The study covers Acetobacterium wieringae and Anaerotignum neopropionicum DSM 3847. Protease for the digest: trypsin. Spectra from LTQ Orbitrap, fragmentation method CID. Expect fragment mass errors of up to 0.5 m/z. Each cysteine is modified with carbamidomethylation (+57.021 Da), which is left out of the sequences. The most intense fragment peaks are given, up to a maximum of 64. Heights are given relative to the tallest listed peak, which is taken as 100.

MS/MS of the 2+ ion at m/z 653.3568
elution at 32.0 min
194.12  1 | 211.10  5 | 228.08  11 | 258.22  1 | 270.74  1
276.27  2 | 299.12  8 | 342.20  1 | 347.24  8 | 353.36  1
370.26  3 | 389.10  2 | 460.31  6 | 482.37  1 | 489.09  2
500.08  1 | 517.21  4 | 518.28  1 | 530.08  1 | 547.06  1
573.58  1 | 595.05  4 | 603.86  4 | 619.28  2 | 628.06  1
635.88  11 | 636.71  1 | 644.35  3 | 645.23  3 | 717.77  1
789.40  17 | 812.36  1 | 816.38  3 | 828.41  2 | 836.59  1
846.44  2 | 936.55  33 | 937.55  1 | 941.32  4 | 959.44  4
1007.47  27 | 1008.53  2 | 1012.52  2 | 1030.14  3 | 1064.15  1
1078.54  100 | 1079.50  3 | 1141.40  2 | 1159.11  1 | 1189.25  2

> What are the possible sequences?
VQAAFESIIAEK
Confidence in the match: 99%

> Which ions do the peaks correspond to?
211.10 b2-NH3 | 228.08 b2 | 299.12 b3 | 347.24 y3 | 370.26 b4 | 460.31 y4 | 517.21 b5 | 518.28 b5 13C | 603.86 y11++ | 644.35 precursor-H2O++ | 789.40 y7 | 846.44 b8 | 936.55 y8 | 937.55 y8 13C | 959.44 b9 | 1007.47 y9 | 1008.53 y9 13C | 1078.54 y10 | 1079.50 y10 13C

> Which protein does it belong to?
NADH-quinone oxidoreductase subunit NuoF (FXB42_01830, A0A5D0WX77, Acetobacterium wieringae), residues 19 to 30.

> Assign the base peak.
The peak at m/z 1078.54 is y10: the last 10 residues (AAFESIIAEK), charge 1+.

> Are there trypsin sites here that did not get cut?
Zero.

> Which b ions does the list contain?
b2, b3, b4, b5, b8 and b9.